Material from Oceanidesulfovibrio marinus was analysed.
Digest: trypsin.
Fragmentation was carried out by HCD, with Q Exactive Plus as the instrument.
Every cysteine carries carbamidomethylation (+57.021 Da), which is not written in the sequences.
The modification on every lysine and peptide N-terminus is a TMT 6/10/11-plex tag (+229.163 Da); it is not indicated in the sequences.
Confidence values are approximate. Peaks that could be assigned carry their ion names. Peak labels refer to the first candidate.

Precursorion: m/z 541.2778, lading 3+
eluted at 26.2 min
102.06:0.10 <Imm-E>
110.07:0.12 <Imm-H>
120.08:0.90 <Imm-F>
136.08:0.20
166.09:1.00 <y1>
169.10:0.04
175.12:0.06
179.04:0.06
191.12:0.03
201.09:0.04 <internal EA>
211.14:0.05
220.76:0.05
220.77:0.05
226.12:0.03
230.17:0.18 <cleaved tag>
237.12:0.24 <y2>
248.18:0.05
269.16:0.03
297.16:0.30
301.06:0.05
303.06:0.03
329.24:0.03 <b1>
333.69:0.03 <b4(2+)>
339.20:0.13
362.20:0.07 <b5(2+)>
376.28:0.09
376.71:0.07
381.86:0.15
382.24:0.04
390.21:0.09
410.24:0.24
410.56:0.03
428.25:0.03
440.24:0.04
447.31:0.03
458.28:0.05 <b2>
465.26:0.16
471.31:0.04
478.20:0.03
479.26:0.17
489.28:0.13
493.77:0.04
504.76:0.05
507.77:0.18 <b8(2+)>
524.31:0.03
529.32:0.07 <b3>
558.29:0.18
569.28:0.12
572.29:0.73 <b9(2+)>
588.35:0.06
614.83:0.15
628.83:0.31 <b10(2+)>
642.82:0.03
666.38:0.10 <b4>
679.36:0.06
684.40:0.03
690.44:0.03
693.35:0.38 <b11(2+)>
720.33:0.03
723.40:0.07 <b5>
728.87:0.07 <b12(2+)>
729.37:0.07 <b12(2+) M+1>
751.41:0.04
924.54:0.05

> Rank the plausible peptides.
VEAHGPHGEIEAF (99%)

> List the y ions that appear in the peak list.
y1 and y2.